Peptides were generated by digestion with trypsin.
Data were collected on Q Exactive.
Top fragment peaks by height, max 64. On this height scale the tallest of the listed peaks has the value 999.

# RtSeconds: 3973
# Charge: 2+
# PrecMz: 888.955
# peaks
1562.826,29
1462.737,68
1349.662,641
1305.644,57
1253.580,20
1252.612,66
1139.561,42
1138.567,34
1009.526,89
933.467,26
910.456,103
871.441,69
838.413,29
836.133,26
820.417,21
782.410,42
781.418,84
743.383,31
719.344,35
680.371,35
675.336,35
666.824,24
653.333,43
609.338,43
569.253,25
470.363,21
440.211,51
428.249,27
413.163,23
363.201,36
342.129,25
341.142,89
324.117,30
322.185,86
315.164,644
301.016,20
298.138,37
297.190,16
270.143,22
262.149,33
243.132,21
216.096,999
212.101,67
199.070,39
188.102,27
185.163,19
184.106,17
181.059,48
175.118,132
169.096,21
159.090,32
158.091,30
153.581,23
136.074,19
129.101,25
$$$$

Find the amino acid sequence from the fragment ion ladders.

The precursor, m/z 888.955 with charge state 2+, has neutral mass 1775.895 Da.

y ladder, starting at 19.018 for water plus a proton, read from the C-terminus:
y1 175.118: +156.100 = R
y2 262.149: +87.031 = S
y(n) 609.338: +347.189 = an unread stretch
y(n) 680.371: +71.033 = A
y(n) 781.418: +101.047 = T
y(n) 910.456: +129.038 = E
y(n) 1009.526: +99.070 = V
y(n) 1138.567: +129.041 = E
y(n) 1252.612: +114.045 = N
y(n) 1349.662: +97.050 = P
y(n) 1462.737: +113.075 = L/I
Taking the last y ion from MH+ leaves 314.17 = perhaps K + W (order unknown)

b series read N-terminus first; origin at a proton (1.007):
b2 216.096: +215.089 = perhaps N + T, or Q + S (order unknown)
b3 315.164: +99.068 = V
b4 428.249: +113.085 = L/I

Result: (215.089 Da)VLPNEVETA(347.189 Da)SR, incomplete where a mass is shown. Read L as L or I.

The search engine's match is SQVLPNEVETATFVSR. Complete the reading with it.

215.089 = SQ (calculated 215.091)
347.189 = TFV (calculated 347.185)
Peptide mass: 1775.905 Da (calculated).

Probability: 99%
What each peak is:
175.118,y1
262.149,y2
609.338,y5
680.371,y6
781.418,y7
910.456,y8
1009.526,y9
1138.567,y10
1252.612,y11
1349.662,y12
675.336,y12 2+
1462.737,y13
216.096,b2
315.164,b3
428.249,b4
158.091,y1-NH3
666.824,y12-NH3 2+
199.070,b2-NH3
298.138,b3-NH3
188.102,a2
184.106,PN-CO internal
212.101,PN internal
341.142,PNE internal
440.211,PNEV internal
569.253,PNEVE internal
1139.561,y10 isotope